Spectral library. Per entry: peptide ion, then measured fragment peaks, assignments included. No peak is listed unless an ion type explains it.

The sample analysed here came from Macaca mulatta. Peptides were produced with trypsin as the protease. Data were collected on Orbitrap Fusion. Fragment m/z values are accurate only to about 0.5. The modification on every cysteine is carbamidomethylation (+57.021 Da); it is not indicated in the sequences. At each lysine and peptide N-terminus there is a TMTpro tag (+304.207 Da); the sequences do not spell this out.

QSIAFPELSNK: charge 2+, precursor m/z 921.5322
433.27 115 b1
451.34 207 y1
565.32 134 y2
633.46 289 b3
634.46 151 b3 iso1
652.36 290 y3
653.34 131 y3 iso1
704.42 554 b4
765.51 178 y4
823.51 153 a5
851.51 901 b5
852.46 468 b5 iso1
912.65 155 precursor-H2O(2+)
991.54 999 y6
1077.54 142 b7
1138.66 436 y7
1139.69 290 y7 iso1
1209.67 378 y8
1210.61 232 y8 iso1
1409.72 185 y10
1410.79 154 y10 iso1
Match confidence: 0.99